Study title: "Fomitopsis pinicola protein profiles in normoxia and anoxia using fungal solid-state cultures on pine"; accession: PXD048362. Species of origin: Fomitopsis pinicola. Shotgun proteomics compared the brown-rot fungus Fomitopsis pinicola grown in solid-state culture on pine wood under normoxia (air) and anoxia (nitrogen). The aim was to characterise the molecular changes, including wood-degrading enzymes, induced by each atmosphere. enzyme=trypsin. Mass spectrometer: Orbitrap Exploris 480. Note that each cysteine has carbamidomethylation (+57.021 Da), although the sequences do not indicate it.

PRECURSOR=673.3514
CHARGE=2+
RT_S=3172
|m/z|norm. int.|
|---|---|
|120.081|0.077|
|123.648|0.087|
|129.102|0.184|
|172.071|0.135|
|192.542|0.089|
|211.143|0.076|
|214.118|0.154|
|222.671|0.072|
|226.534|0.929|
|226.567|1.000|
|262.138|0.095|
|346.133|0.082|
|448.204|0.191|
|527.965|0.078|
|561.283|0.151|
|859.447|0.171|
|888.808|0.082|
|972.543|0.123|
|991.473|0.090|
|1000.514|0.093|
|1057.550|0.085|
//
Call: NGTTLNAIIGEDK
ID confidence: almost certain
Calculated monoisotopic mass: 1344.6885 Da | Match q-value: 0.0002 | Neutral mass: 1344.688 Da
Fragment annotation: y1-H2O 129.102, b2 172.071, y2 262.138, y4 448.204, y5 561.283, y8 859.447, y9 972.543